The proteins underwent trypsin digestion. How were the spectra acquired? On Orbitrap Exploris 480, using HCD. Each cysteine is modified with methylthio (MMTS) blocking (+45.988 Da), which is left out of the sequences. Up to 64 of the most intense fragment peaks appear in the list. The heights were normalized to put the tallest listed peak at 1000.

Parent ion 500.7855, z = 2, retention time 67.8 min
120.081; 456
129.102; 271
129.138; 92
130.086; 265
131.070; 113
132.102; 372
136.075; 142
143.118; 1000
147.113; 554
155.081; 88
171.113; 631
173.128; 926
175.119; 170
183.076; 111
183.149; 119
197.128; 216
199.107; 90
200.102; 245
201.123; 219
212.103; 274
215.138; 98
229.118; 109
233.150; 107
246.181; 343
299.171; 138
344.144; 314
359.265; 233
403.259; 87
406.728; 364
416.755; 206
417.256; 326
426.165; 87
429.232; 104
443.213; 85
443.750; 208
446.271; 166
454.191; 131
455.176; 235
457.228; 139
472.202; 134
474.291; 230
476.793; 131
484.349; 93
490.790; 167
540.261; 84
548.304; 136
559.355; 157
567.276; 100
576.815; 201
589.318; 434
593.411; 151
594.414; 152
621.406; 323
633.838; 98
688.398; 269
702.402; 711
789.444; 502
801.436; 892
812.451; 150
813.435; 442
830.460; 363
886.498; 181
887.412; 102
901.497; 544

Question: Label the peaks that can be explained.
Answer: 143.118: a2+; 702.402: y6+; 171.113: b2+; 147.113: y1+; 901.497: y8+; 813.435: y7-NH3+; 589.318: y5+; 406.728: y7-H2O++; 830.460: y7+; 246.181: y2+; 344.144: int LDD; 129.102: y1-H2O+; 130.086: y1-NH3+; 359.265: y3+; 474.291: y4+; 812.451: y7-H2O+; 457.228: int LDDL; 299.171: b3+; 472.202: int QLDD; 443.213: int DDLV

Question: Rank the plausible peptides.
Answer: VAQLDDLVK [99%]

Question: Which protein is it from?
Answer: AAA+ ATPase domain-containing protein (AXG93_146s1020, A0A176W7G6), residues 416 to 424.

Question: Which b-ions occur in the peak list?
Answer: b2 and b3.

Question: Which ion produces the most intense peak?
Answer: m/z 143.118 represents a2+, namely the first 2 residues (VA), charge 1+, minus CO.